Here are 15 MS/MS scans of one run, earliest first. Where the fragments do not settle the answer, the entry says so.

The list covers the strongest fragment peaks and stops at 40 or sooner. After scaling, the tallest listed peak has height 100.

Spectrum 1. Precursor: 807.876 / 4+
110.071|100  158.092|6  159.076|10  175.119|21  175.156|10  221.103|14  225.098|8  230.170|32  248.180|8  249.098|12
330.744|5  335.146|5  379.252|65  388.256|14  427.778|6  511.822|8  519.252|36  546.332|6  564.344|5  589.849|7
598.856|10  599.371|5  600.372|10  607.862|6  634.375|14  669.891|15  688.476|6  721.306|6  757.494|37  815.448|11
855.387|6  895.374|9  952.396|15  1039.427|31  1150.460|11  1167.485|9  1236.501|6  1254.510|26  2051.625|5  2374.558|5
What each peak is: 110.071 -> imm H, 158.092 -> y1-NH3, 159.076 -> internal AS, 175.119 -> y1, 225.098 -> internal HS, 230.170 -> tag ion, 379.252 -> b3-H3PO4^2+, 427.778 -> b4-H3PO4^2+, 511.822 -> b6-H3PO4^2+, 519.252 -> y4, 598.856 -> b8-H3PO4^2+, 634.375 -> b9-H3PO4^2+, 669.891 -> b10-H3PO4^2+, 688.476 -> b2, 721.306 -> y6, 757.494 -> b3-H3PO4, 895.374 -> y8, 952.396 -> y9, 1039.427 -> y10, 1150.460 -> y11-NH3, 1167.485 -> y11, 1236.501 -> y12-H2O, 1254.510 -> y12
Proposed sequence: [TMT6plex]-TK[TMT6plex]S[Phospho]PPASSAASADQHSQSGSSSDNTER (very high)
Formula: C120[13C]8H209N38[15N]2O55P
Calculated monoisotopic mass: 3227.4734 Da
Matched intensity: 78%
Precursor neutral mass: 3227.475 Da
Residues the ladder does not order: T1-K2, S3-H15, S22-D23, N24-E26

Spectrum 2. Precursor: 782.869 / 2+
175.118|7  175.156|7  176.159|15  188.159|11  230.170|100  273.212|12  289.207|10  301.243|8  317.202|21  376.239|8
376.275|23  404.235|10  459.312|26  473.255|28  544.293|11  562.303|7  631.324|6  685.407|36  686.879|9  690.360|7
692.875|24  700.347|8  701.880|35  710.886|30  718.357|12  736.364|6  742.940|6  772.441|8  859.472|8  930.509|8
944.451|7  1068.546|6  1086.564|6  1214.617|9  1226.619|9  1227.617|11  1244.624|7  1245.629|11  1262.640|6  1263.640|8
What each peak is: 230.170 -> tag ion, 289.207 -> a1, 317.202 -> b1, 376.239 -> a2, 376.275 -> y1, 404.235 -> b2, 459.312 -> y2-CH4SO, 473.255 -> b3-H2O, 544.293 -> b4-H2O, 562.303 -> b4, 631.324 -> b5-H2O, 685.407 -> y4-CH4SO, 718.357 -> b6-H3PO4, 944.451 -> b8-H3PO4
Proposed sequence: [TMT6plex]-SSSASS[Phospho]PEM[Oxidation]K[TMT6plex] (low); else [TMT6plex]-SSSAS[Phospho]SPEM[Oxidation]K[TMT6plex] (low); else [TMT6plex]-SSS[Phospho]ASSPEM[Oxidation]K[TMT6plex] (very low)
Precursor neutral mass: 1563.723 Da

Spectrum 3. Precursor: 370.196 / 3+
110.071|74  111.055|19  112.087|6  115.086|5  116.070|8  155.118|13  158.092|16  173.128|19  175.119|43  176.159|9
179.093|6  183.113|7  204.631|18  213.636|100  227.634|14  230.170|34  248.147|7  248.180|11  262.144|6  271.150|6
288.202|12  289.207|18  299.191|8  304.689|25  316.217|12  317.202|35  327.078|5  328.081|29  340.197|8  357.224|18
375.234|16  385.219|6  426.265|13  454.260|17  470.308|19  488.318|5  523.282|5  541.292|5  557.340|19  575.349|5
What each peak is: 110.071 -> imm H, 112.087 -> imm R-NH3, 158.092 -> y1-NH3, 175.119 -> y1, 227.634 -> b2^2+, 230.170 -> tag ion, 262.144 -> b3-H2O^2+, 271.150 -> b3^2+, 288.202 -> y2, 289.207 -> a1, 317.202 -> b1, 357.224 -> y3-H3PO4, 426.265 -> a2, 454.260 -> b2, 470.308 -> y4-H3PO4, 523.282 -> b3-H2O, 541.292 -> b3, 557.340 -> y5-H3PO4
Proposed sequence: [TMT6plex]-SHSLS[Phospho]IR (low); else [TMT6plex]-SHS[Phospho]LSIR (low)
Precursor neutral mass: 1107.566 Da

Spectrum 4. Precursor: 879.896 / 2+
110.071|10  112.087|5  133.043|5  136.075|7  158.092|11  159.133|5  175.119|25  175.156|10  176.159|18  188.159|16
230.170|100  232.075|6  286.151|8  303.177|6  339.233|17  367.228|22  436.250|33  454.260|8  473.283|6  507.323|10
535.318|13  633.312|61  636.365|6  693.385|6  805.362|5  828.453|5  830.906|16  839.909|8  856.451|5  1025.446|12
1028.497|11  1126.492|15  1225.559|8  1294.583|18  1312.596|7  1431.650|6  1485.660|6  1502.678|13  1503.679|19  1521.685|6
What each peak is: 110.071 -> imm H, 112.087 -> imm R-NH3, 133.043 -> imm C(cam), 136.075 -> imm Y, 158.092 -> y1-NH3, 175.119 -> y1, 230.170 -> tag ion, 232.075 -> internal C[Carbamidomethyl]A, 286.151 -> y3-NH3, 303.177 -> y3, 339.233 -> a1, 367.228 -> b1, 436.250 -> b2-H3PO4, 473.283 -> y5, 535.318 -> b3-H3PO4, 633.312 -> y6, 636.365 -> b4-H3PO4, 693.385 -> b5-H3PO4, 805.362 -> y8, 830.906 -> parent-H3PO4^2+, 856.451 -> b6-H3PO4, 1025.446 -> y10, 1028.497 -> b8-H3PO4, 1225.559 -> y12, 1294.583 -> y13-H3PO4
Proposed sequence: [TMT6plex]-HS[Phospho]VTGYGDC[Carbamidomethyl]AVGAR (very high)
Formula: C67[13C]4H113N21[15N]O26PS
Calculated monoisotopic mass: 1757.7759 Da
Matched intensity: 74%
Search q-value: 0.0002
Precursor neutral mass: 1757.777 Da
Residues the ladder does not order: V3-T4, G5-Y6, G7-D8, A10-V11, G12-A13

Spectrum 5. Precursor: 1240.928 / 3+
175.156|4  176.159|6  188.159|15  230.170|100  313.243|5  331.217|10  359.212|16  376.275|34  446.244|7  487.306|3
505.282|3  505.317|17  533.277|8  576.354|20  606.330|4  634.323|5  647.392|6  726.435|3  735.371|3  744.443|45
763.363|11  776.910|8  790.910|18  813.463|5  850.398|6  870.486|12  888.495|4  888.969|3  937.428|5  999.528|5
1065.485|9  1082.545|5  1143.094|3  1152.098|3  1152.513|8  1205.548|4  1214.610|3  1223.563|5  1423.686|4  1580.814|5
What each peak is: 230.170 -> tag ion, 331.217 -> a1, 359.212 -> b1, 376.275 -> y1, 446.244 -> b2, 487.306 -> y2-H2O, 505.282 -> a3, 505.317 -> y2, 533.277 -> b3, 576.354 -> y3, 606.330 -> a4, 634.323 -> b4, 647.392 -> y4, 726.435 -> y5-H2O, 735.371 -> a5, 744.443 -> y5, 763.363 -> b5, 790.910 -> b11^2+, 813.463 -> y6-H3PO4, 850.398 -> b6, 870.486 -> y7-H3PO4, 888.969 -> b13^2+, 937.428 -> b7, 999.528 -> y8-H3PO4, 1065.485 -> b8, 1082.545 -> b17^2+, 1152.513 -> b9, 1205.548 -> b10-H2O, 1214.610 -> y10-H3PO4, 1223.563 -> b10, 1580.814 -> b11
Proposed sequence: [TMT6plex]-ESSTESSQSAK[TMT6plex]PVSGQDTSGNTEGS[Phospho]PAAEK[TMT6plex] (high)
Formula: C140[13C]12H250N38[15N]3O64P
Calculated monoisotopic mass: 3719.7620 Da
Matched intensity: 89%
Precursor neutral mass: 3719.762 Da
Residues the ladder does not order: P12-V13, S14-D17, T18-S25

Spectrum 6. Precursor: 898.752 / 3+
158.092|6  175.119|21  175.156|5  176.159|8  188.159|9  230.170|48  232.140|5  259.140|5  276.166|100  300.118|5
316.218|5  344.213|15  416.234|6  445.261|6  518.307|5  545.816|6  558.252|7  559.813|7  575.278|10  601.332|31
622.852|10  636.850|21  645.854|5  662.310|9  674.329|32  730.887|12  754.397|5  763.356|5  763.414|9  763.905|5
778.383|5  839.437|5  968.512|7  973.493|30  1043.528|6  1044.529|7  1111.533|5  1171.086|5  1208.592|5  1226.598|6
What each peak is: 158.092 -> y1-NH3, 175.119 -> y1, 230.170 -> tag ion, 259.140 -> y2-NH3, 276.166 -> y2, 300.118 -> internal PSD, 316.218 -> a1, 344.213 -> b1, 445.261 -> b2, 558.252 -> y5-NH3, 559.813 -> b7^2+, 575.278 -> y5, 601.332 -> b8-H3PO4^2+, 636.850 -> b9-H3PO4^2+, 662.310 -> y6, 674.329 -> b5, 763.356 -> y7, 973.493 -> y9, 1226.598 -> y12-H3PO4
Proposed sequence: [TMT6plex]-NTGGDSK[TMT6plex]T[Phospho]APSS[Phospho]PLTSPSDTR (moderate); else [TMT6plex]-NTGGDS[Phospho]K[TMT6plex]TAPSS[Phospho]PLTSPSDTR (very low); else [TMT6plex]-NTGGDSK[TMT6plex]T[Phospho]APS[Phospho]SPLTSPSDTR (very low)
Precursor neutral mass: 2693.234 Da

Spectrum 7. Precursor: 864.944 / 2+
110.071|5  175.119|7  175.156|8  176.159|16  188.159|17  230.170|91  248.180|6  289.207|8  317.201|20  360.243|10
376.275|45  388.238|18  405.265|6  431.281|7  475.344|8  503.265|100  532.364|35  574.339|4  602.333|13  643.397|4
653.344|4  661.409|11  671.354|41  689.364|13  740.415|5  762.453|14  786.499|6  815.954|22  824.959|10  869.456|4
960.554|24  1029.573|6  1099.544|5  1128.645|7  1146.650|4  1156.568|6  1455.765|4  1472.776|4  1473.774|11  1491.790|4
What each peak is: 230.170 -> tag ion, 289.207 -> a1, 317.201 -> b1, 360.243 -> a2, 376.275 -> y1, 388.238 -> b2, 475.344 -> y2, 503.265 -> b3, 532.364 -> y3, 574.339 -> a4, 602.333 -> b4, 643.397 -> y4-H2O, 661.409 -> y4, 671.354 -> b5-H3PO4, 762.453 -> y5, 815.954 -> parent-H3PO4^2+, 869.456 -> b7-H3PO4, 960.554 -> y7, 1029.573 -> y8-H3PO4, 1099.544 -> b9-H3PO4, 1128.645 -> y9-H3PO4, 1156.568 -> b10-H3PO4
Proposed sequence: [TMT6plex]-SADVS[Phospho]PTTEGVK[TMT6plex] (high); else [TMT6plex]-SADVSPT[Phospho]TEGVK[TMT6plex] (very low)
Formula: C65[13C]8H124N15[15N]2O28P
Calculated monoisotopic mass: 1727.8748 Da
Matched intensity: 78%
Precursor neutral mass: 1727.873 Da
Residues the ladder does not order: P6-T7

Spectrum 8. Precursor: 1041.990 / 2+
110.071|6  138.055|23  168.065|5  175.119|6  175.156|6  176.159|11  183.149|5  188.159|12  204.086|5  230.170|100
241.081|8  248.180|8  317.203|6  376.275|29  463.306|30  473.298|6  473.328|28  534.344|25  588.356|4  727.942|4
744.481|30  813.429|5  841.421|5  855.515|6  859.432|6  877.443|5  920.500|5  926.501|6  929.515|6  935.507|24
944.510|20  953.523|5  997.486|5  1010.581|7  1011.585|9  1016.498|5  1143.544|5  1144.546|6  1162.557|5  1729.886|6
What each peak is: 230.170 -> tag ion, 241.081 -> b2-H2O, 376.275 -> y1, 463.306 -> y2, 534.344 -> y3, 744.481 -> y5, 855.515 -> y6-NH3, 859.432 -> b6-H2O, 877.443 -> b6
Proposed sequence: [Acetyl]-SESSSK[TMT6plex]S[Phospho]S[Phospho]QPLASK[TMT6plex] (low); else [Acetyl]-S[Phospho]ESSSK[TMT6plex]SS[Phospho]QPLASK[TMT6plex] (very low); else [Acetyl]-S[Phospho]ESSSK[TMT6plex]S[Phospho]SQPLASK[TMT6plex] (very low)
Precursor neutral mass: 2081.965 Da

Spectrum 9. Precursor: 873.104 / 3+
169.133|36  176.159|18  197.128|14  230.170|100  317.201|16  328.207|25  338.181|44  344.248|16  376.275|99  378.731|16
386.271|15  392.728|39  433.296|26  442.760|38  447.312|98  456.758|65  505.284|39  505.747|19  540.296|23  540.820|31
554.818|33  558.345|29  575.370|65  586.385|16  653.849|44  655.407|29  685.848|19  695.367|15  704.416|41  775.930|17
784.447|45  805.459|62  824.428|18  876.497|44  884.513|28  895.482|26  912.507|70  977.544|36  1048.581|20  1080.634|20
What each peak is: 169.133 -> internal PV-CO, 197.128 -> internal PV, 230.170 -> tag ion, 328.207 -> b4-H3PO4^2+, 376.275 -> y1, 386.271 -> b1, 392.728 -> b5-H3PO4^2+, 447.312 -> y2, 456.758 -> b6-H3PO4^2+, 505.284 -> b7-H3PO4^2+, 505.747 -> b6^2+, 554.818 -> b8-H3PO4^2+, 558.345 -> y3-NH3, 575.370 -> y3, 586.385 -> b3, 655.407 -> b4-H3PO4, 685.848 -> b10-H3PO4^2+, 704.416 -> y4, 784.447 -> b5-H3PO4, 805.459 -> y5, 876.497 -> y6, 912.507 -> b6-H3PO4, 977.544 -> y7, 1048.581 -> y8
Proposed sequence: [TMT6plex]-RSLS[Phospho]EQPVM[Oxidation]DTATATEQAK[TMT6plex] (high)
Formula: C100[13C]8H184N27[15N]2O41PS
Calculated monoisotopic mass: 2616.2872 Da
Matched intensity: 73%
Precursor neutral mass: 2616.290 Da
Residues the ladder does not order: S2-L3, S4-Q6, P7-T11

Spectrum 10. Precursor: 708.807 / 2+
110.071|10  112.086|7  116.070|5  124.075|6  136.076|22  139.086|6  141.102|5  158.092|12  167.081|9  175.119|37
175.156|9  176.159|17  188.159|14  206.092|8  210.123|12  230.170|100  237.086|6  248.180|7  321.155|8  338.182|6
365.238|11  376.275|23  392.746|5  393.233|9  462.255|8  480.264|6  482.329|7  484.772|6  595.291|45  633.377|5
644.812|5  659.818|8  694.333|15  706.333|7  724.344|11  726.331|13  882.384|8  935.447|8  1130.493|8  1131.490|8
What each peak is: 112.086 -> imm R-NH3, 136.076 -> imm Y, 158.092 -> y1-NH3, 175.119 -> y1, 230.170 -> tag ion, 321.155 -> y2-NH3, 338.182 -> y2, 365.238 -> a1, 393.233 -> b1, 462.255 -> b2-H2O, 480.264 -> b2, 595.291 -> b3, 659.818 -> parent-H3PO4^2+, 724.344 -> y6-H3PO4, 726.331 -> b4, 882.384 -> b6-H3PO4
Proposed sequence: [TMT6plex]-YSDMSS[Phospho]VYR (moderate); else [TMT6plex]-YSDMS[Phospho]SVYR (very low)
Precursor neutral mass: 1415.599 Da

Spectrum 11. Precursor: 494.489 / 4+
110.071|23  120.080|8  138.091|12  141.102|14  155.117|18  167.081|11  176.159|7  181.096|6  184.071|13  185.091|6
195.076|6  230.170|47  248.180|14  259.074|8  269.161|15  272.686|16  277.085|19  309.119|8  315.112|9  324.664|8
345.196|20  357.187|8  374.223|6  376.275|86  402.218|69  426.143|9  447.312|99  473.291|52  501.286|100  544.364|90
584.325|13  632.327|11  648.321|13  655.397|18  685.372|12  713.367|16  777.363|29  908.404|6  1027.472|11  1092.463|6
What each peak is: 230.170 -> tag ion, 259.074 -> internal M[Oxidation]E-H2O, 272.686 -> y3^2+, 277.085 -> internal M[Oxidation]E, 345.196 -> b1, 374.223 -> a2, 376.275 -> y1, 402.218 -> b2, 447.312 -> y2, 473.291 -> a3, 501.286 -> b3, 544.364 -> y3, 584.325 -> b4-CH4SO, 648.321 -> b4, 655.397 -> y4-H2O, 713.367 -> b5-CH4SO, 777.363 -> b5, 908.404 -> b6
Proposed sequence: [TMT6plex]-DGVM[Oxidation]EMNS[Phospho]IEPAK[TMT6plex] (very high)
Formula: C74[13C]8H138N17[15N]2O30PS2
Calculated monoisotopic mass: 1973.9245 Da
Matched intensity: 75%
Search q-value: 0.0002
Precursor neutral mass: 1973.927 Da
Residues the ladder does not order: N7-E10

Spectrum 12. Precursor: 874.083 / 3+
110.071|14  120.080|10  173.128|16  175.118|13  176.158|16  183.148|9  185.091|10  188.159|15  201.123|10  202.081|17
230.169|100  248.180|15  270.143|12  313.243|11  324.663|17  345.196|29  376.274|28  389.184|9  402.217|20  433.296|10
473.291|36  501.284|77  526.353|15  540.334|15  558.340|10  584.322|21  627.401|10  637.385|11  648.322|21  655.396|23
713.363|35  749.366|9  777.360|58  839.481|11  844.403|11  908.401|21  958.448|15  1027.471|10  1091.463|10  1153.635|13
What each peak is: 230.169 -> tag ion, 345.196 -> b1, 402.217 -> b2, 473.291 -> a3, 501.284 -> b3, 526.353 -> internal PAK[TMT6plex], 540.334 -> internal AK[TMT6plex]E-H2O, 558.340 -> internal AK[TMT6plex]E, 584.322 -> b4-CH4SO, 648.322 -> b4, 655.396 -> internal EPAK[TMT6plex], 713.363 -> b5-CH4SO, 749.366 -> a5, 777.360 -> b5, 844.403 -> b6-CH4SO, 908.401 -> b6, 958.448 -> b7-CH4SO, 1091.463 -> b8-H3PO4
Proposed sequence: [TMT6plex]-DGVM[Oxidation]EMNS[Phospho]IEPAK[TMT6plex]ETTTNV (very low); else [TMT6plex]-DGVM[Oxidation]EMNSIEPAK[TMT6plex]ETTT[Phospho]NV (very low); else [TMT6plex]-DGVM[Oxidation]EMNSIEPAK[TMT6plex]ETT[Phospho]TNV (very low); else [TMT6plex]-DGVM[Oxidation]EMNSIEPAK[TMT6plex]ET[Phospho]TTNV (very low)
Precursor neutral mass: 2619.227 Da

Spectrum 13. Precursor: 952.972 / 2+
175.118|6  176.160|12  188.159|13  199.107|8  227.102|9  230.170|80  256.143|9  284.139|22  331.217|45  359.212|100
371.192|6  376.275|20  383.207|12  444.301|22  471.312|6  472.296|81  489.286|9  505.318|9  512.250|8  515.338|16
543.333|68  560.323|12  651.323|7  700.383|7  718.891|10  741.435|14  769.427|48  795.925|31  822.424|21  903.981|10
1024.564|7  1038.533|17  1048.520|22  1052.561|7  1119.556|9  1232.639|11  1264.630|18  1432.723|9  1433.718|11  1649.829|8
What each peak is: 199.107 -> y2-H2O, 227.102 -> internal PE, 230.170 -> tag ion, 256.143 -> internal PW-CO, 284.139 -> internal PW, 331.217 -> a1, 359.212 -> b1, 371.192 -> y4-H3PO4, 383.207 -> internal PWV, 444.301 -> a2, 472.296 -> b2, 512.250 -> internal EPWV, 515.338 -> a3, 543.333 -> b3, 718.891 -> b10^2+, 741.435 -> a5, 769.427 -> b5, 795.925 -> b12-H3PO4^2+, 903.981 -> parent-H3PO4^2+, 1024.564 -> a7, 1038.533 -> y9-H3PO4, 1052.561 -> b7, 1264.630 -> y11-H3PO4
Proposed sequence: [TMT6plex]-ELAPEPWVERAT[Phospho]PT (very high)
Formula: C80[13C]4H131N19[15N]O28P
Calculated monoisotopic mass: 1903.9284 Da
Matched intensity: 77%
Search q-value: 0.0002
Precursor neutral mass: 1903.929 Da
Residues the ladder does not order: P4-E5, P6-W7, V8-R10, A11-T14

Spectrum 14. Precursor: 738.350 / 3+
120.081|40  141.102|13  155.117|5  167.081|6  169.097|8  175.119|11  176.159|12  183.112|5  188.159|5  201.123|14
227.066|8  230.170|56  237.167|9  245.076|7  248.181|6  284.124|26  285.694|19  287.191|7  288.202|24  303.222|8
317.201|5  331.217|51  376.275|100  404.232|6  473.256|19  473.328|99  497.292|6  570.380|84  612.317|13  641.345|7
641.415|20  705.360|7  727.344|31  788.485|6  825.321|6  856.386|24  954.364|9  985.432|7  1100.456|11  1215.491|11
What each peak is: 120.081 -> imm F, 141.102 -> internal AP-CO, 169.097 -> internal AP, 227.066 -> internal DE-H2O, 230.170 -> tag ion, 237.167 -> y2^2+, 245.076 -> internal DE, 285.694 -> y3^2+, 303.222 -> a1, 331.217 -> b1, 376.275 -> y1, 473.328 -> y2, 497.292 -> b3-H3PO4, 570.380 -> y3, 612.317 -> b4-H3PO4, 641.415 -> y4, 727.344 -> b5-H3PO4, 788.485 -> y5, 825.321 -> b5, 856.386 -> b6-H3PO4, 954.364 -> b6, 985.432 -> b7-H3PO4, 1100.456 -> b8-H3PO4
Proposed sequence: [TMT6plex]-TPS[Phospho]DDEEDNLFAPPK[TMT6plex] (very high)
Formula: C88[13C]8H148N19[15N]2O36P
Calculated monoisotopic mass: 2212.0343 Da
Matched intensity: 78%
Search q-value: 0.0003
Precursor neutral mass: 2212.028 Da
Residues the ladder does not order: P2-D5, E7-L10

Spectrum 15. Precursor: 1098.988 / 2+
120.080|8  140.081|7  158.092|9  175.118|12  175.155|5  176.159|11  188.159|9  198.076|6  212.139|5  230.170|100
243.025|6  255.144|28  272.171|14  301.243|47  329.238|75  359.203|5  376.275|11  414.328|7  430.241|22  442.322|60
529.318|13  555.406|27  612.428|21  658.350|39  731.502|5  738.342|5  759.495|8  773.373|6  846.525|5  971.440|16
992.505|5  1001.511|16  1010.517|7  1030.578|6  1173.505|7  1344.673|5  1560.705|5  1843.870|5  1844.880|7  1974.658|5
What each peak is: 120.080 -> imm F, 158.092 -> y1-NH3, 175.118 -> y1, 230.170 -> tag ion, 255.144 -> y2-NH3, 272.171 -> y2, 301.243 -> a1, 329.238 -> b1, 359.203 -> y3, 414.328 -> a2, 430.241 -> y4, 442.322 -> b2, 555.406 -> b3, 612.428 -> b4, 658.350 -> y6, 731.502 -> a5, 759.495 -> b5, 773.373 -> y7, 846.525 -> b6, 971.440 -> y9-H3PO4, 1030.578 -> b8-H3PO4
Proposed sequence: [TMT6plex]-VLLGFSS[Phospho]DES[Phospho]DVEASPR (moderate); else [TMT6plex]-VLLGFS[Phospho]SDES[Phospho]DVEASPR (very low)
Precursor neutral mass: 2195.961 Da

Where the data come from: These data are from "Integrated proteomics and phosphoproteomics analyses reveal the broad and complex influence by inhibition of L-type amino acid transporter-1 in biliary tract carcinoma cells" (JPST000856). Species of origin: Homo sapiens. Conditions of this sample: strain: KKU-100; material: biliary tract cancer cells; extract: IMAC phosphopeptide enrichment. Protein digestion was performed with trypsin. Which instrument? Q Exactive.